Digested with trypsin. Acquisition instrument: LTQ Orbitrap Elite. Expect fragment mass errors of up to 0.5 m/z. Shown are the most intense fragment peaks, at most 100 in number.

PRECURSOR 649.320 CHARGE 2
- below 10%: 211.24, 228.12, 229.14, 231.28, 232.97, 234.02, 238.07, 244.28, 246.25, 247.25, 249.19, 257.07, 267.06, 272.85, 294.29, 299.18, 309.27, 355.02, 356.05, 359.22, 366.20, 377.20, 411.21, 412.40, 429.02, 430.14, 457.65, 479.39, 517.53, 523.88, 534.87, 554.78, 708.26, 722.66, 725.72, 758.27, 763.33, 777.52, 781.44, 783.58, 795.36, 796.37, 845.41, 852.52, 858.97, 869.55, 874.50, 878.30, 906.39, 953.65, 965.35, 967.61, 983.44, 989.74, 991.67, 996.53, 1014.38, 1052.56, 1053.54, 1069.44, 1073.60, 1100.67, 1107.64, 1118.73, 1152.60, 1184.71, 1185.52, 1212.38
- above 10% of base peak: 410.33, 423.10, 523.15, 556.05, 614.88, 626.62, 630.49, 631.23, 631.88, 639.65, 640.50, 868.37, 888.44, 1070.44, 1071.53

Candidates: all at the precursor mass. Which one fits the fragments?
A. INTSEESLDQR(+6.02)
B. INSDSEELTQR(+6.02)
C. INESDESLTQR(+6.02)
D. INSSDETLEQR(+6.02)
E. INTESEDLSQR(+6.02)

Select B (INSDSEELTQR(+6.02)).

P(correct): 99%
Ion assignments:
* 640.50 = p-H2O++
* 1070.44 = y9
* 410.33 = y3
* 523.15 = y4
* 868.37 = y7
* 1071.53 = y9 M+1
* 888.44 = b8
* 983.44 = y8
* 781.44 = y6
* 869.55 = y7 M+1
* 228.12 = b2
* 1052.56 = y9-H2O
* 411.21 = y3 M+1
* 309.27 = y2
* 430.14 = b4
* 758.27 = b7-NH3
* 763.33 = y6-H2O